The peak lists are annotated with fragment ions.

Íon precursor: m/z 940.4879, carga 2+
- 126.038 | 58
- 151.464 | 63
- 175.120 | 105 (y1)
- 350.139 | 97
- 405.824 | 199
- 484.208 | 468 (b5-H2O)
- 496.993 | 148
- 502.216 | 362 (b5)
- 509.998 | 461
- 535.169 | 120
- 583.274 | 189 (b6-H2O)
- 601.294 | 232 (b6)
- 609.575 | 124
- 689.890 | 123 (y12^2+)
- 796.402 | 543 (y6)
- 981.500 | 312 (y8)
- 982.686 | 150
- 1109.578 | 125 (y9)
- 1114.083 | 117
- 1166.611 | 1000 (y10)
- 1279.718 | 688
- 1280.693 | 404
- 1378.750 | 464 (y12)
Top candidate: GDETVVIGQGKPYVFDR
Estimated confidence: probable, 90%
Molecular formula: C84H130N22O27; Monoisotopic mass: 1878.9476 Da; Mass error: +7.3 ppm; Intensity explained: 60%; Protein: Kinesin heavy chain isoform 5C (KIF5C, O60282); Residues: 35-51; Taxon: Homo sapiens; Observed mass: 1878.961 Da; Order not fixed by the main ion series: G1-V5, G10-K11, P12-D16

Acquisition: The sample originates from Homo sapiens. The proteins had been digested by trypsin. Peptide fragmentation: HCD.